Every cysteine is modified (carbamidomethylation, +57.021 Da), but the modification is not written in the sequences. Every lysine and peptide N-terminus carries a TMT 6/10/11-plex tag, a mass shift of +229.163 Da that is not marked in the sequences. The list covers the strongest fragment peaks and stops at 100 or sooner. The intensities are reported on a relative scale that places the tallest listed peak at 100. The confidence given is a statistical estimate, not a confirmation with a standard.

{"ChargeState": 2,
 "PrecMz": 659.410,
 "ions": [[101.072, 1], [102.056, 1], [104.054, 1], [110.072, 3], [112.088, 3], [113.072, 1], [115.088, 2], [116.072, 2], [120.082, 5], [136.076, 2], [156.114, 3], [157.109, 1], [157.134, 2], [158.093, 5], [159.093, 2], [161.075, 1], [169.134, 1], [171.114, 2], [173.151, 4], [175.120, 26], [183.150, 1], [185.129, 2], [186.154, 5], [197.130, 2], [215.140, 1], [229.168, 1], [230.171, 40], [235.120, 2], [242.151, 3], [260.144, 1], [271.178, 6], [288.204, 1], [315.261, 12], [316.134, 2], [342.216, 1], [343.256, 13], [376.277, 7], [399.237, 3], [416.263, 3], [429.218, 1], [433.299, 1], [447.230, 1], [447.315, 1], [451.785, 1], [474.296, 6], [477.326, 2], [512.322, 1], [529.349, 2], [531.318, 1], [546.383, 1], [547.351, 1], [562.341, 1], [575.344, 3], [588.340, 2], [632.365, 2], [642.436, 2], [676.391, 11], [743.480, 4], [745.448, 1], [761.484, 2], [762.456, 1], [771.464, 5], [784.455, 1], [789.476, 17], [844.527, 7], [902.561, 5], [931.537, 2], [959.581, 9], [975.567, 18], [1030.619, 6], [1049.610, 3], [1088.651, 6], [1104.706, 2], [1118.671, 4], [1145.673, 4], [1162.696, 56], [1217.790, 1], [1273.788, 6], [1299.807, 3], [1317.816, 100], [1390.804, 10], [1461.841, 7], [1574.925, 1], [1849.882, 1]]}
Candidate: IMTTLIGALR
Estimated confidence: 0.99
Theoretical neutral mass: 1316.8053 Da; Share of listed intensity explained: 64%; Cleavages seen: 9 of 9; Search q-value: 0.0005; Species: Cupriavidus necator; Measured neutral mass: 1316.805 Da
Peak annotations: 1317.816 [parent], 230.171 [intact tag], 175.120 [y1], 975.567 [y9], 789.476 [b5], 343.256 [b1], 315.261 [a1], 676.391 [b4], 959.581 [b7], 844.527 [y8], 271.178 [y2-NH3], 1030.619 [b8], 474.296 [b2], 158.093 [y1-NH3], 902.561 [b6], 771.464 [b5-H2O], 743.480 [y7], 575.344 [b3], 416.263 [y4], 112.088 [Imm-R-NH3], 242.151 [internal-IGA], 399.237 [y4-NH3], 529.349 [y5], 642.436 [y6], 761.484 [a5], 288.204 [y2], 447.230 [internal-MTTL], 104.054 [Imm-M], 157.109 [y1-H2O], 342.216 [y3-NH3], 547.351 [a3], 512.322 [y5-NH3]

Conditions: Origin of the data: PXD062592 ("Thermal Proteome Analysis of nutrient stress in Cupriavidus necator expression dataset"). Sample: Cupriavidus necator H16. Sample details: strain: H16; material: cells. Protein digestion was performed with trypsin. Acquisition was done on Q Exactive. Charge deconvolution was applied to those fragments whose charge was readable.